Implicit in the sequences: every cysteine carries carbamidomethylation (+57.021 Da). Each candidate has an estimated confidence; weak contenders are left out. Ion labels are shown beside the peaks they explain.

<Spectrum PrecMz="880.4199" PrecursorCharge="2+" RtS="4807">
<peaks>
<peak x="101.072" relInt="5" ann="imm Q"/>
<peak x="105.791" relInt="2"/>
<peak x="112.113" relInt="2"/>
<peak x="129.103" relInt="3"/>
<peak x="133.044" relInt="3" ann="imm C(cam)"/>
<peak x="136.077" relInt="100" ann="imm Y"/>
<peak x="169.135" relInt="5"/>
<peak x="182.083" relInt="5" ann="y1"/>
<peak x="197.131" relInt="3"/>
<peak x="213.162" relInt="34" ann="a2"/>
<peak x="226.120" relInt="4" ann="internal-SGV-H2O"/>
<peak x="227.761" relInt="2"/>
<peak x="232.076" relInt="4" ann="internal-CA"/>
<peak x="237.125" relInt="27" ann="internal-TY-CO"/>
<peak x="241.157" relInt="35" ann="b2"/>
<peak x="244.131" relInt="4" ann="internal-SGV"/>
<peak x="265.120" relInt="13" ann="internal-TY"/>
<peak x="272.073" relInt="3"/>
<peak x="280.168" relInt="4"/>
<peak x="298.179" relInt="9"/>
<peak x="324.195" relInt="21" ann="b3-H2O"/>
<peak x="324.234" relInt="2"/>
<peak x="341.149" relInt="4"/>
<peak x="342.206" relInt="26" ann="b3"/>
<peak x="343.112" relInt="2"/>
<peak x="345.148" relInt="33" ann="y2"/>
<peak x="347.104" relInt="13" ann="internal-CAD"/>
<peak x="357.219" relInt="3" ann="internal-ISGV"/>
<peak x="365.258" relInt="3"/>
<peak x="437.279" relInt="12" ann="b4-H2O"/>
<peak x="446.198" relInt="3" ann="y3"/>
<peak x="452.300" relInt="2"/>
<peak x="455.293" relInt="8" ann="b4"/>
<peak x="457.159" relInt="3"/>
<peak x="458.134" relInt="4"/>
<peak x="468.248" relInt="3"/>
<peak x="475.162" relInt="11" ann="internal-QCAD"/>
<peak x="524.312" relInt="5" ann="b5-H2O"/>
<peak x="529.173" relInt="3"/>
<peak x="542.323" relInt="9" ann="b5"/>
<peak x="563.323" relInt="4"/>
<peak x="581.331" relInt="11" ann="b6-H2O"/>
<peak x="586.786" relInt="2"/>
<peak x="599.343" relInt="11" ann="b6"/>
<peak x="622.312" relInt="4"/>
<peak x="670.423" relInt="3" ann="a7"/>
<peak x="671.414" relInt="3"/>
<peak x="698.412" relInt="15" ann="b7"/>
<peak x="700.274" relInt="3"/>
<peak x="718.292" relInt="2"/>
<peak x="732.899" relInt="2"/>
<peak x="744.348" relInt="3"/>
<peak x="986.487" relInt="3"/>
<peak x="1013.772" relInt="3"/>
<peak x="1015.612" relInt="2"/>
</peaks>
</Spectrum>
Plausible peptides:
  (+26)-TLTISGVQCADAATYY, 0.85
Error: +6.7 ppm

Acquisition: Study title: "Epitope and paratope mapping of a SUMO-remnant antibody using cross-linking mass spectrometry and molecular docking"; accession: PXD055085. Species: Oryctolagus sp. 'Rabbit_OD'. Experimental condition: material: purified SUMO-remnant antibody; treatment: cross-linked with NQTGG peptide (DSS). Proteins were digested with chymotrypsin.